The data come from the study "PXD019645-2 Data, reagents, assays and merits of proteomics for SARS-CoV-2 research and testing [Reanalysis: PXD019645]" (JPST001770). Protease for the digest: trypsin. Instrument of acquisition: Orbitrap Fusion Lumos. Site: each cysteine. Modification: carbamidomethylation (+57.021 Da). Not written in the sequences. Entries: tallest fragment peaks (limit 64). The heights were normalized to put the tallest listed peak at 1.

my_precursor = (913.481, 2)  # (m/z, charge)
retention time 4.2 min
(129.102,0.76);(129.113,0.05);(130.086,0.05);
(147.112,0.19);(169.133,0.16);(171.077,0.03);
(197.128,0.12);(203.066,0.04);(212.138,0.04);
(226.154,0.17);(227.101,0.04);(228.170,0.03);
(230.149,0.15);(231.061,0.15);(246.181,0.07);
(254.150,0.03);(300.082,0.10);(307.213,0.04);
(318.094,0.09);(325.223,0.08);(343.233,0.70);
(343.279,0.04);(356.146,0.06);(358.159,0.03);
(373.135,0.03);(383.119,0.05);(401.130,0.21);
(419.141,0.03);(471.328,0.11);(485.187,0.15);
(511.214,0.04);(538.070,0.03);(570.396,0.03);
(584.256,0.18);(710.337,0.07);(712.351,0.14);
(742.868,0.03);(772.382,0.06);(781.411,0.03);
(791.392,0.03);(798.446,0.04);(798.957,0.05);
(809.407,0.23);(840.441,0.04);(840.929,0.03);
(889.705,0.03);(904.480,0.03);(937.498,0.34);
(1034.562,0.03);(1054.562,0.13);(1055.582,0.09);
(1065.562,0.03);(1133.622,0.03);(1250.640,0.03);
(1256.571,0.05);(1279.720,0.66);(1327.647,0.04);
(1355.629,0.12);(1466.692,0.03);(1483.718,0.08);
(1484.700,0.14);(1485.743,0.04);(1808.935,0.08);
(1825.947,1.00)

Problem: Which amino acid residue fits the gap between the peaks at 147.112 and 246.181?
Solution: A difference of 99.069 is observed; it matches valine (V), residue mass 99.068.

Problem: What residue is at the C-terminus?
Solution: K (lysine).

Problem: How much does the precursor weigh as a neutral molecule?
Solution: Subtract 1.00728 from the m/z and multiply the result by 2: 1824.947 Da.

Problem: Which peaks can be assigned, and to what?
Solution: 129.102 (y_1-18), 130.086 (y_1-17), 147.112 (y_1), 203.066 (a_2), 228.170 (y_2-18), 231.061 (b_2), 246.181 (y_2), 300.082 (b_3-18), 318.094 (b_3), 325.223 (y_3-18), 343.233 (y_3), 356.146 (int. PEE), 358.159 (int. EEV), 401.130 (b_4-18), 419.141 (b_4), 471.328 (y_4), 485.187 (int. PEEE), 570.396 (y_5), 584.256 (int. PEEEV), 710.337 (int. PKPEEE), 712.351 (int. PEEEVK), 772.382 (b_7), 798.446 (y_14(2+)), 904.480 (precursor-18(2+)), 1256.571 (b_11), 1279.720 (y_11), 1355.629 (b_12), 1466.692 (b_13-17), 1483.718 (b_13), 1825.947 (precursor)

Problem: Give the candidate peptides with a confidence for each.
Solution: DDSTKPKPEEEVKPVK
Est. probability: 99%